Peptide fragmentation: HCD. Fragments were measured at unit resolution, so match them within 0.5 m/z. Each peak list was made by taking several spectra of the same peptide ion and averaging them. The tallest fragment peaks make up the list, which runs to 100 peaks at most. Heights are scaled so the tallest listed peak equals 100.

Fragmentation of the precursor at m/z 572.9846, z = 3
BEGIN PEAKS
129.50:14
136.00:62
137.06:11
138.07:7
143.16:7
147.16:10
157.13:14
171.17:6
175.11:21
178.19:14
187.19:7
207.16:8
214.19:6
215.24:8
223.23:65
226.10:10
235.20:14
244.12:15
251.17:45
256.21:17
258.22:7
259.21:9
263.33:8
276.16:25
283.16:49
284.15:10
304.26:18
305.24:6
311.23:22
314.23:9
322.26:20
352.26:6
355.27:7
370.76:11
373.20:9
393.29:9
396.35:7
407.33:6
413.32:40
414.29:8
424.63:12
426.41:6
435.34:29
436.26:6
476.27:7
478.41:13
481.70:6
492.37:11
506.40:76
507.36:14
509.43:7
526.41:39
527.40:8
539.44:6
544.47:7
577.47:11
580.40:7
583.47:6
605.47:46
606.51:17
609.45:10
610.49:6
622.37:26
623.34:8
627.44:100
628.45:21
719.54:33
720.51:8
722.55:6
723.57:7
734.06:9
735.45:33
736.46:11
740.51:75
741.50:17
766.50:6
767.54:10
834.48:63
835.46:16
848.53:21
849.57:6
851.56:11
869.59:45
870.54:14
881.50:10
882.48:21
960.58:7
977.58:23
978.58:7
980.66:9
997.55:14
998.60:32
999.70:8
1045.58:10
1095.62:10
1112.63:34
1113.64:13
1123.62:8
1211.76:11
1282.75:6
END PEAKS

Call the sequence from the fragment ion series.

Precursor neutral mass is 1715.932 Da (m/z 572.9846, charge state 3+).

y ladder as read from the C-terminus, with water plus a proton (19.018) as the base:
y1 175.11: +156.09 = R
y2 276.16: +101.05 = T
y3 413.32: +137.16 = H
y4 526.41: +113.09 = L/I
y5 627.44: +101.03 = T
y6 740.51: +113.07 = L/I
y7 869.59: +129.08 = E
y8 998.60: +129.01 = E
y9 1112.63: +114.03 = N
y10 1211.76: +99.13 = V
y11 1282.75: +70.99 = A
Delta mass, final y ion to intact peptide (MH+): 434.19 = a stretch of undetermined residues

From a start of one proton (1.007), the b ions read from the N-terminal end:
b2 251.17: +250.16 = tentatively C + F, or C + M(+15.99), or H + L/I, or S + Y, order unknown
b3 322.26: +71.09 = A
b5 506.40: +184.14 = tentatively A + L/I, or P + S, order unknown
b6 605.47: +99.07 = V
b7 719.54: +114.07 = N
b8 848.53: +128.99 = E
b9 977.58: +129.05 = E

Across the two ladders, b 322.26 to the complement of y 1282.75: 112.94 = L/I

Reading, N- to C-terminus: {250.16}ALAVNEELTLHTR (unresolved stretches are given as masses). I and L are not distinguished.

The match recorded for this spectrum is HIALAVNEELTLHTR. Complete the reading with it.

250.16 Da is HI, whose residues add up to 250.143.
The peptide's calculated mass is 1715.932 Da.

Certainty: 99%
Ion assignments: y1 at 175.11; y2 at 276.16; y3 at 413.32; y3^2+ at 207.16; y4 at 526.41; y5 at 627.44; y5^2+ at 314.23; y6 at 740.51; y6^2+ at 370.76; y7 at 869.59; y8 at 998.60; y9 at 1112.63; y10 at 1211.76; y11 at 1282.75; y13^2+ at 734.06; b2 at 251.17; b3 at 322.26; b5 at 506.40; b6 at 605.47; b7 at 719.54; b8 at 848.53; b9 at 977.58; y2-18 at 258.22; y2-17 at 259.21; y3-17 at 396.35; y5-18 at 609.45; y6-18 at 722.55; y6-17 at 723.57; y7-18 at 851.56; y7-18^2+ at 426.41; y9-17 at 1095.62; b3-18 at 304.26; b9-17 at 960.58; a2 at 223.23; a4 at 407.33; a5 at 478.41; a6 at 577.47; b4 or y7^2+ at 435.34; y3 iso1 at 414.29; b5 iso1 at 507.36; y4 iso1 at 527.40; y5 iso1 at 628.45; b7 iso1 at 720.51; y6 iso1 at 741.50; b8 iso1 at 849.57; y7 iso1 at 870.54; b9 iso1 at 978.58; y8 iso1 at 999.70; y9 iso1 at 1113.64